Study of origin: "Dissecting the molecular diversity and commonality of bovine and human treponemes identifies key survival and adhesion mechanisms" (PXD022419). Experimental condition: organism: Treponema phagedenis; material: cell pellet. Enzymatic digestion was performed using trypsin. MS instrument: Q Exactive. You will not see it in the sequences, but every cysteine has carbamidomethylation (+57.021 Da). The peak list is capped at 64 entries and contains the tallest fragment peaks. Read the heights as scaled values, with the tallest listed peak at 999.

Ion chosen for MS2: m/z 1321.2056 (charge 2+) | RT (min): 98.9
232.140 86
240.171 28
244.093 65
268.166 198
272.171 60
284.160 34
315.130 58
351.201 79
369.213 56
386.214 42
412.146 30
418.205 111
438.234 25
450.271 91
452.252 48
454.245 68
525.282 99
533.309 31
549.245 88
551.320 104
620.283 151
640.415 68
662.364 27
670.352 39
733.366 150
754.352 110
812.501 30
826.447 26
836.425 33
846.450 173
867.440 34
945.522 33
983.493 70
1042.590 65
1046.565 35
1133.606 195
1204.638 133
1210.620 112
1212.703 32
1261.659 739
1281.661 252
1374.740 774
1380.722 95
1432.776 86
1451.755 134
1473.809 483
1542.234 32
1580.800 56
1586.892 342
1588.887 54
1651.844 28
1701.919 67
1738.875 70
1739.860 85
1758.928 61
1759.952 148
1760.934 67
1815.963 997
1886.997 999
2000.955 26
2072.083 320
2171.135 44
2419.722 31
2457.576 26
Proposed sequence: TSLPAVWAGGDIVLGASTVILAMGEGR
Posterior probability: 0.99
Next best: none in contention
Error: +0.8 ppm; Intensity explained: 70%; Source protein: NADPH-dependent glutamate synthase (sudA, A0A0B7GTF1); Position in protein: 461-487; Residues whose order the peaks leave open: T1-W7, G24-E25, G26-R27
Interpreted peaks:
1886.997 → y20
1815.963 → y19
1374.740 → y14
1261.659 → y13
1473.809 → y15
1586.892 → y16
268.166 → internal PAV
1133.606 → y11
846.450 → y8
620.283 → y6
733.366 → y7
1204.638 → y12
418.205 → y4
551.320 → b6-18
525.282 → internal PAVWA
549.245 → y5
232.140 → y2
454.245 → internal PAVW
1701.919 → y17
1758.928 → y18
369.213 → internal SLPA
452.252 → b5-18
1046.565 → y10
284.160 → b3-18
945.522 → y9
826.447 → b8
Another precursor seems to contribute: DGAAYYDFSAEAVANLFSSYINPR [z=2] - b3 244.093, y2 272.171, b4 315.130, y3 386.214, y5 662.364, y7 836.425, y8 983.493, y10 1210.620, y11 1281.661, y12 1380.722, y13 1451.755, y14 1580.800, y15 1651.844, y16 1738.875